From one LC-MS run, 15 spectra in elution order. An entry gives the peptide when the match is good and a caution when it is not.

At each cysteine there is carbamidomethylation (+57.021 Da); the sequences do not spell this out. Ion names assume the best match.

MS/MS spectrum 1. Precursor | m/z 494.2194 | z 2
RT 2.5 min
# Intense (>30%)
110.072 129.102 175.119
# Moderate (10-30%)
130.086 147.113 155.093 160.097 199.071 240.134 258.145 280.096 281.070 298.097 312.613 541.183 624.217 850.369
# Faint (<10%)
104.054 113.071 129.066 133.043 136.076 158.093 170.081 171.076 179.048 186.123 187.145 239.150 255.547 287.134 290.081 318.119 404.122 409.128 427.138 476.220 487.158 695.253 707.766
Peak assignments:
m/z 147.11: y1
m/z 850.37: y7
m/z 298.10: b2
m/z 427.14: b3
m/z 541.18: b4
m/z 129.10: y1-H2O
m/z 130.09: y1-NH3
m/z 258.15: y2-NH3
m/z 409.13: b3-H2O
m/z 624.22: b5-H2O
m/z 312.61: b5-H2O^2
m/z 695.25: b6-H2O
m/z 287.13: internal NTA
m/z 290.08: internal CE
m/z 404.12: internal CEN
m/z 110.07: Imm-H
m/z 133.04: Imm-C(cam)
Best hit: HCENTAQK
Conf.: fairly confident
Mass error: +0.3 ppm | Matched intensity: 59% | Precursor neutral mass: 986.424 Da

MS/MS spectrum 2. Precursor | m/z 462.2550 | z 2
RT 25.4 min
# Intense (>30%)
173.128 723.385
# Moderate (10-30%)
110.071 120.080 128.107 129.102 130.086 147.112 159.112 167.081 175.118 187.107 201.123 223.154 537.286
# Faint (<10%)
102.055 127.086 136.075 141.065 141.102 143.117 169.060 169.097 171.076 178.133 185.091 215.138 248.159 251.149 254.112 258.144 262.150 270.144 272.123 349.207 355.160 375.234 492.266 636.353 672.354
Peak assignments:
m/z 147.11: y1
m/z 248.16: y2
m/z 349.21: y3
m/z 537.29: y5
m/z 636.35: y6
m/z 723.39: y7
m/z 201.12: b2
m/z 129.10: y1-H2O
m/z 130.09: y1-NH3
m/z 270.14: b3-H2O
m/z 173.13: a2
m/z 159.11: internal SV-CO
m/z 169.10: internal SV-H2O
m/z 187.11: internal SV
Best hit: SISVSTTTK
Conf.: fairly confident
Mass error: -1.8 ppm | Matched intensity: 59% | Precursor neutral mass: 922.495 Da

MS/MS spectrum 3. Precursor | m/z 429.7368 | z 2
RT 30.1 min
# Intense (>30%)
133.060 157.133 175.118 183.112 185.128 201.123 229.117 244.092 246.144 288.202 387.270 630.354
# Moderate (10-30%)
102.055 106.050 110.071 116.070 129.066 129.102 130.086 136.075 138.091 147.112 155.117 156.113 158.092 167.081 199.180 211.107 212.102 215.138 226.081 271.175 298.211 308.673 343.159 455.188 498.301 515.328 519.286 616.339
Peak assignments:
m/z 175.12: y1
m/z 288.20: y2
m/z 387.27: y3
m/z 515.33: y4
m/z 630.35: y5
m/z 229.12: b2
m/z 158.09: y1-NH3
m/z 271.18: y2-NH3
m/z 498.30: y4-NH3
m/z 211.11: b2-H2O
m/z 102.06: a1
m/z 201.12: a2
m/z 343.16: internal VDQ
Best hit: EVDQVIR
Conf.: fairly confident
Mass error: -1.9 ppm | Matched intensity: 33% | Precursor neutral mass: 857.459 Da

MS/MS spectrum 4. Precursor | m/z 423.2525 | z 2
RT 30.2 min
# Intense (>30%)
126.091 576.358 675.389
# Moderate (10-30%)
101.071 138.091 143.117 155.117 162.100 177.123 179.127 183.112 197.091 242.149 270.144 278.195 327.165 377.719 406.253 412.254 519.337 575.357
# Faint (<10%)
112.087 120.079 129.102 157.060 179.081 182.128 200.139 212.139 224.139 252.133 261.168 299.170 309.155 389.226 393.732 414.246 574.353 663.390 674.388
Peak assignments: -
Best hit: none found
Precursor neutral mass: 844.490 Da

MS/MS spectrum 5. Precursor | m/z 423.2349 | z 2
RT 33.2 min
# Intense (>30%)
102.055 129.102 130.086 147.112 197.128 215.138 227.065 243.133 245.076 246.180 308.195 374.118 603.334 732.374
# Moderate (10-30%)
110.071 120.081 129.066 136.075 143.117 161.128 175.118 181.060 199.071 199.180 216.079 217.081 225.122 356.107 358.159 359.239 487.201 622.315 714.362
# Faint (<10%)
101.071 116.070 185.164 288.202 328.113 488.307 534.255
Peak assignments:
m/z 147.11: y1
m/z 246.18: y2
m/z 488.31: y4
m/z 603.33: y5
m/z 732.37: y6
m/z 243.13: b2
m/z 358.16: b3
m/z 487.20: b4
m/z 129.10: y1-H2O
m/z 130.09: y1-NH3
m/z 714.36: y6-H2O
m/z 225.12: b2-H2O
m/z 215.14: a2
m/z 217.08: internal ED-CO
m/z 227.07: internal ED-H2O
m/z 245.08: internal ED
m/z 356.11: internal EDE-H2O
m/z 374.12: internal EDE
m/z 102.06: Imm-E
Best hit: IEDEIVK
Conf.: tentative
Close rivals: LEDEIVK - tentative
The sequence fits with Ile and with Leu.
Precursor neutral mass: 844.455 Da

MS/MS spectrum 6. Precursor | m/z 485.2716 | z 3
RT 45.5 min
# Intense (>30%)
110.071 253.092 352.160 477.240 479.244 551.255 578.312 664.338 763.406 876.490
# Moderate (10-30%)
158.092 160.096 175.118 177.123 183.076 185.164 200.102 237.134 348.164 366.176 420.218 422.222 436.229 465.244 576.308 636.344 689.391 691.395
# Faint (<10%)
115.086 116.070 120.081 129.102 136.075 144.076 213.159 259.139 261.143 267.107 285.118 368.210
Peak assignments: -
Best hit: unassigned
Precursor neutral mass: 1452.793 Da

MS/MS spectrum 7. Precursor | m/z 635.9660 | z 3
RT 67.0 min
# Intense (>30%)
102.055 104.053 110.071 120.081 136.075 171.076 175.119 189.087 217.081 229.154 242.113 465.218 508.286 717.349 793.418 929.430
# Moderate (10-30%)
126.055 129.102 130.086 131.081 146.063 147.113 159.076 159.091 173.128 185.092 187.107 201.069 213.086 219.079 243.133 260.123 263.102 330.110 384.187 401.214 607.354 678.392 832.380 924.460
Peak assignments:
m/z 175.12: y1
m/z 401.21: y3
m/z 717.35: y6
m/z 832.38: y7
m/z 929.43: y8
m/z 465.22: y8^2
m/z 217.08: b2
m/z 384.19: y3-NH3
m/z 189.09: a2
m/z 102.06: Imm-E
m/z 120.08: Imm-F
Best hit: SEFDANLTVPDSQTPER
Conf.: fairly confident
Mass error: +0.5 ppm | Matched intensity: 39% | Precursor neutral mass: 1904.876 Da

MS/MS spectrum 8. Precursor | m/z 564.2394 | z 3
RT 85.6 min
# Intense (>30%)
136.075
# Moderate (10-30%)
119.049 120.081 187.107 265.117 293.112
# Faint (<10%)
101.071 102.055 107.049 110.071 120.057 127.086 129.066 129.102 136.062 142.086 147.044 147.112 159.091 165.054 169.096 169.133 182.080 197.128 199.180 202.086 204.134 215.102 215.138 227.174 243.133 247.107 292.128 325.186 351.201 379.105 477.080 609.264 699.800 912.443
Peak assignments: -
Best hit: no peptide assigned
Precursor neutral mass: 1689.696 Da

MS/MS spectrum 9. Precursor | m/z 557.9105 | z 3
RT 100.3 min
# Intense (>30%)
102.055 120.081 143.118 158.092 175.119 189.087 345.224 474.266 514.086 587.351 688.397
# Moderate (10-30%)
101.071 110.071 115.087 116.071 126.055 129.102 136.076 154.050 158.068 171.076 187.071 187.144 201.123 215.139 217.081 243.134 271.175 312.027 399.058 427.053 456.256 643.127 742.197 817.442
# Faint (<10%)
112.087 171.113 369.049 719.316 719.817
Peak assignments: -
Best hit: none found
Precursor neutral mass: 1670.710 Da

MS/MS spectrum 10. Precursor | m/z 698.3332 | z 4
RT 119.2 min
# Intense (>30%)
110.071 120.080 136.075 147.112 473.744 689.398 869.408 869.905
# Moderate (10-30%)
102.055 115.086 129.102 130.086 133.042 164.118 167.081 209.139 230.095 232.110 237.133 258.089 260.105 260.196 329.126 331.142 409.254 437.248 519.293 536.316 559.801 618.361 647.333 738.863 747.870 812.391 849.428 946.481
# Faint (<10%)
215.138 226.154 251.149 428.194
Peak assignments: -
Best hit: unidentified
Precursor neutral mass: 2789.304 Da

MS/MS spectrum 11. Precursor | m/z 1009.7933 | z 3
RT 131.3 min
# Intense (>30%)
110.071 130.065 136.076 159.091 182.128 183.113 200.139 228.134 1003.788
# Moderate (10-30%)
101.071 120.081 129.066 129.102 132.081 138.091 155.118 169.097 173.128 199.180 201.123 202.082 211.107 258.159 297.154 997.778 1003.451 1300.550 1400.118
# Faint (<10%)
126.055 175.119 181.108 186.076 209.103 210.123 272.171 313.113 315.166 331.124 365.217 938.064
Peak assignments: -
Best hit: not identified
Precursor neutral mass: 3026.358 Da

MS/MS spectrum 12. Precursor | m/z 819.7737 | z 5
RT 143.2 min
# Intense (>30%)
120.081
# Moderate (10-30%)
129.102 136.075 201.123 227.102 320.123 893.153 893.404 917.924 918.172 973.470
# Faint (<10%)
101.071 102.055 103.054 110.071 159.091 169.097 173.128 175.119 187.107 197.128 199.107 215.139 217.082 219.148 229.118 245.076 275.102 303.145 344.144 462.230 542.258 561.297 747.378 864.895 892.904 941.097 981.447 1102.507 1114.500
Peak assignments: -
Best hit: no confident match
Precursor neutral mass: 4093.832 Da

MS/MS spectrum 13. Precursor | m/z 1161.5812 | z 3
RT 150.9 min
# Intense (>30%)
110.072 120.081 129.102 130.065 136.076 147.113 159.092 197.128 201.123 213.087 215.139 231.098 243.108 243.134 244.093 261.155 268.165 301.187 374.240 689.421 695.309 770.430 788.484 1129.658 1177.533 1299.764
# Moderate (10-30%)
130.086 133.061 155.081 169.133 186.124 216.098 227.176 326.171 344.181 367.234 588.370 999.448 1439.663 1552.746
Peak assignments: -
Best hit: not identified
Precursor neutral mass: 3481.722 Da

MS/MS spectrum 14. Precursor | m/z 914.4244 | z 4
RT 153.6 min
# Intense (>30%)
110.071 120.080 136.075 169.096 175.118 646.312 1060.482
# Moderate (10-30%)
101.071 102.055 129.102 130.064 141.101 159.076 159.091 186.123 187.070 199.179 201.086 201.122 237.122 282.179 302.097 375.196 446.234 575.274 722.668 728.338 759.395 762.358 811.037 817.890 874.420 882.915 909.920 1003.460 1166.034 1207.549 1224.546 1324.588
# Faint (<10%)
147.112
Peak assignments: -
Best hit: no reliable match
Precursor neutral mass: 3653.668 Da

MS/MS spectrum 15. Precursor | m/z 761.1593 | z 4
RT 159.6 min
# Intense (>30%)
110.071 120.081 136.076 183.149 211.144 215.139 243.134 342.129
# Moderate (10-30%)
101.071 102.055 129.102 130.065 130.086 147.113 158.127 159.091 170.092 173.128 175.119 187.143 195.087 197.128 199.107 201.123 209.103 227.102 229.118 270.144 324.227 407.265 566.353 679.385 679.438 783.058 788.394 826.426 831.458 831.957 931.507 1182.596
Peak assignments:
m/z 147.11: y1
m/z 679.39: y7
m/z 831.46: y16^2
m/z 931.51: y18^2
m/z 788.39: y22^3
m/z 243.13: b2
m/z 566.35: b5
m/z 679.44: b6
m/z 129.10: y1-H2O
m/z 130.09: y1-NH3
m/z 215.14: a2
m/z 324.23: internal LPL
m/z 342.13: internal PED
m/z 102.06: Imm-E
m/z 110.07: Imm-H
m/z 120.08: Imm-F
m/z 831.96: y16^2+i
Best hit: LELPLLPEDCSLSLNTLVHAFPGAHGLK
Conf.: fairly confident
Mass error: +0.8 ppm | Matched intensity: 52% | Precursor neutral mass: 3040.608 Da

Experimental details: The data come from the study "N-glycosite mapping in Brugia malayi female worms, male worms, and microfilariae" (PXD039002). The sample was sourced from Brugia malayi. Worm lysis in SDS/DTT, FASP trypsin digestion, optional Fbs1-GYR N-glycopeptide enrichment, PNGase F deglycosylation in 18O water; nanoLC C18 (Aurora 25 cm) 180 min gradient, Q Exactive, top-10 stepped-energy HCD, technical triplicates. The sample: material: microfilariae; time: microfilariae; treatment: PNGase F deglycosylation in 18O water; extract: total tryptic peptides (no enrichment). Proteins were subjected to digestion with trypsin. MS instrument: Q Exactive | fragmentation: HCD.